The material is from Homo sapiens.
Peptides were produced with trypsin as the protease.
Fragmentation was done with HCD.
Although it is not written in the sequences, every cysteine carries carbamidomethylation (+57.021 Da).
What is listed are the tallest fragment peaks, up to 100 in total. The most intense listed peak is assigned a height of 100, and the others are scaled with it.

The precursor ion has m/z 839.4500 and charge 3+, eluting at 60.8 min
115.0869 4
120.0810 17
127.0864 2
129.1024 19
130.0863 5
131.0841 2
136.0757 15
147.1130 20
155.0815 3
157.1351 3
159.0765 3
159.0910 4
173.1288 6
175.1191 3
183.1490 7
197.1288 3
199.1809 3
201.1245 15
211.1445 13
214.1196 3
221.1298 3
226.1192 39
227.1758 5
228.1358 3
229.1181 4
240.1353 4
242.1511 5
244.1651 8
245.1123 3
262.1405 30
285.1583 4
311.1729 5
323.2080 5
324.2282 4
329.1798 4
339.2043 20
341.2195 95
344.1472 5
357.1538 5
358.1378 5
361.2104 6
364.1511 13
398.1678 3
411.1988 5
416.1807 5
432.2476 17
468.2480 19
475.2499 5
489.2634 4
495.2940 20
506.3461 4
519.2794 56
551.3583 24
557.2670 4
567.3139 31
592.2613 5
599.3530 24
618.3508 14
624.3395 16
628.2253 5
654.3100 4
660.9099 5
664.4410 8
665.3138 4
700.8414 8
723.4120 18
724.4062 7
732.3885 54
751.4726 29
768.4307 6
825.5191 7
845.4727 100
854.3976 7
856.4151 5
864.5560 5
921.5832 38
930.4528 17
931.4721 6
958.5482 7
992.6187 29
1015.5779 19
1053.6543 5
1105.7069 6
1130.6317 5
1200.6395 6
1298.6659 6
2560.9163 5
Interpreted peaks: y1+ +K = 147.1130 | y2+ +P = 244.1651 | y3+ +P = 341.2195 | y5+ +PL = 551.3583 | y6+ +L = 664.4410 | y7+ +S = 751.4726 | y8+ +L = 864.5560 | y9+ +G = 921.5832 | y10+ +A = 992.6187 | y11+ +I = 1105.7069 | b5+ = 628.2253 | b7+ +LL = 854.3976 | y1-H2O+ = 129.1024 | y1-NH3+ = 130.0863 | y3-H2O+ = 323.2080 | internal-IAG = 242.1511 | internal-LPL = 324.2282 | immonium F = 120.0810 | immonium Y = 136.0757
Best candidate: YSDFDLLNN[Deamidated]SLQIAGLSLPLPPK (prob. 0.40); else YSDFDLLN[Deamidated]NSLQIAGLSLPLPPK (prob. 0.35); else YSDFDLLNNSLQ[Deamidated]IAGLSLPLPPK (prob. 0.25)
The doubt is over which residue is modified.
Taxon: Homo sapiens | Measured neutral mass: 2515.328 Da